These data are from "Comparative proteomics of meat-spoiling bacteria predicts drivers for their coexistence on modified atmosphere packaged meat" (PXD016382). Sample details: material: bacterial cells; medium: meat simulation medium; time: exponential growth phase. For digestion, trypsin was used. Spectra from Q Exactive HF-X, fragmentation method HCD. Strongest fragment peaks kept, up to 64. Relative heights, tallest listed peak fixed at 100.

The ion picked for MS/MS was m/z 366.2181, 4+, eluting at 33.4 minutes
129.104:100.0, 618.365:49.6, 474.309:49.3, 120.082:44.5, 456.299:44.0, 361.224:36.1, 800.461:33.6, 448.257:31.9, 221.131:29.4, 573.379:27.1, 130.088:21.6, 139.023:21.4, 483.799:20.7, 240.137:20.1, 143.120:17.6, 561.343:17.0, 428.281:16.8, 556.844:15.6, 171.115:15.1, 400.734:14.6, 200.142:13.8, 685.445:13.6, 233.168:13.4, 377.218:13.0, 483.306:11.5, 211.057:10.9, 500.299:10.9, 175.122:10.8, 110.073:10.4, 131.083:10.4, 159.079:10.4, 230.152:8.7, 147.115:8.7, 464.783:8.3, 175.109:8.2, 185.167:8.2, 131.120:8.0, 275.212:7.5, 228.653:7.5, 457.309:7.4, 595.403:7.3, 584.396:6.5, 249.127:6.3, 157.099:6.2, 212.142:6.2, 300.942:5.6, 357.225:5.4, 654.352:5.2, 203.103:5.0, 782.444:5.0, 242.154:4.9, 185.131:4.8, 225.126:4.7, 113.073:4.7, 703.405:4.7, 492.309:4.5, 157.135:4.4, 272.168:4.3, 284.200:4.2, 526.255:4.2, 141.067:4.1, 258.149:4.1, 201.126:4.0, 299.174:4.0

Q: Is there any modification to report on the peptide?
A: None.

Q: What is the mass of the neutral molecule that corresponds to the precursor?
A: Using (m/z − 1.00728) × 4, the mass is 1460.843 Da.

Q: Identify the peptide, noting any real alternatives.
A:
  TTFLAKPGEIEKK (confidence 99%)

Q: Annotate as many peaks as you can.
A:
120.082: imm F
129.104: y1-H2O
130.088: y1-NH3
147.115: y1
175.109: a2
203.103: b2
275.212: y2
400.734: y7(2+)
464.783: y8(2+)
500.299: y9(2+)
556.844: y10(2+)
703.405: y6
782.444: y7-H2O
800.461: y7

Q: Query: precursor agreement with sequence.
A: Expected m/z 366.2132; deviation +13.3 ppm.

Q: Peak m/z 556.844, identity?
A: The peak at m/z 556.844 belongs to y10(2+), i.e. the last 10 residues (LAKPGEIEKK), charge 2+.